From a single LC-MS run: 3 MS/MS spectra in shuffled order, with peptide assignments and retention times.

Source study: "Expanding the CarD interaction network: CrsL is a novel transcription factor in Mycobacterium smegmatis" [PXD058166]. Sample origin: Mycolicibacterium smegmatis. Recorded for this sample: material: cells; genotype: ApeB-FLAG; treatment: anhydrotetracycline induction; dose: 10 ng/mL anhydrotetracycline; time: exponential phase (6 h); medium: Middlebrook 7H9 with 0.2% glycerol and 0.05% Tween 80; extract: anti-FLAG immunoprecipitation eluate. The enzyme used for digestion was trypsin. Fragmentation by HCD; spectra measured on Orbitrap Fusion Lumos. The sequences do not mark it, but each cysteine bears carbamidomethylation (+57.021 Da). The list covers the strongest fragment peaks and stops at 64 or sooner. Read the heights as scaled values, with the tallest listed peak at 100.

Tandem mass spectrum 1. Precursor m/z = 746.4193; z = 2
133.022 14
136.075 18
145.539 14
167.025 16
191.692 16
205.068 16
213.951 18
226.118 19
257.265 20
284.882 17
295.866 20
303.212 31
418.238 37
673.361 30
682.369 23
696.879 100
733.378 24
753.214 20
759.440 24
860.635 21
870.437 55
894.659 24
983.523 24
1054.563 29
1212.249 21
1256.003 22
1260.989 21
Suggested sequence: VPQLAIHLSDDRK (99%)
Fragment assignments:
mz,ion
303.212,y2
418.238,y3
733.378,y6
870.437,y7
983.523,y8
1054.563,y9
696.879,y12++
759.440,b7
673.361,b12++
226.118,internal-PQ
Retention time: 27.7 min

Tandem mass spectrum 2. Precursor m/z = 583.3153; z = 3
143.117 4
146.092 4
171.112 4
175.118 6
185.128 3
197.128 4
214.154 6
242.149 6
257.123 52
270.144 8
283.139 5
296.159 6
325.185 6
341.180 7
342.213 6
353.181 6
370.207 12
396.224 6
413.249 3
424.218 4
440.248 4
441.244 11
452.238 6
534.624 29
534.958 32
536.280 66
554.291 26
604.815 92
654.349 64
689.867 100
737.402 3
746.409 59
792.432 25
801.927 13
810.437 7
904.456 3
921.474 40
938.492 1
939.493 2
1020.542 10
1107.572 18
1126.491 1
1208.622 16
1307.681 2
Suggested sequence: GAQLAVTSVEQKPYTR (99%)
Fragment assignments:
mz,ion
175.118,y1
536.280,y4
792.432,y6
921.474,y7
1020.542,y8
1107.572,y9
554.291,y9++
1208.622,y10
604.815,y10++
1307.681,y11
654.349,y11++
689.867,y12++
746.409,y13++
810.437,y14++
257.123,b3
370.207,b4
441.244,b5
904.456,y7-NH3
452.238,y7-H2O++
737.402,y13-H2O++
801.927,y14-NH3++
353.181,b4-NH3
424.218,b5-NH3
938.492,b10-H2O
342.213,a4
413.249,a5
143.117,internal-AV-CO
171.112,internal-AV
185.128,internal-LA
214.154,internal-QL-CO
242.149,internal-QL
Retention time: 25.2 min

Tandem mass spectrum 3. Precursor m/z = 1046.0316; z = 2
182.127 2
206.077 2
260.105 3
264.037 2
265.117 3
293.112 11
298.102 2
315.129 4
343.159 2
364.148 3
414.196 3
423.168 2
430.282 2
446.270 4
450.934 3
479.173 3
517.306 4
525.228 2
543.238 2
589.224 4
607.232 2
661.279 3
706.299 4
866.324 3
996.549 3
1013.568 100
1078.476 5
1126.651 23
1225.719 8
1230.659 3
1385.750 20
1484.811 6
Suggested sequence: YEADQVCVIPGTAAVAGITR (99%)
Fragment assignments:
mz,ion
446.270,y4
517.306,y5
1013.568,y11
1126.651,y12
1225.719,y13
1385.750,y14
1484.811,y15
293.112,b2
364.148,b3
479.173,b4
607.232,b5
706.299,b6
866.324,b7
1078.476,b9
996.549,y11-NH3
589.224,b5-H2O
265.117,a2
260.105,internal-VC
315.129,internal-ADQ
343.159,internal-DQV
414.196,internal-ADQV
Retention time: 51.2 min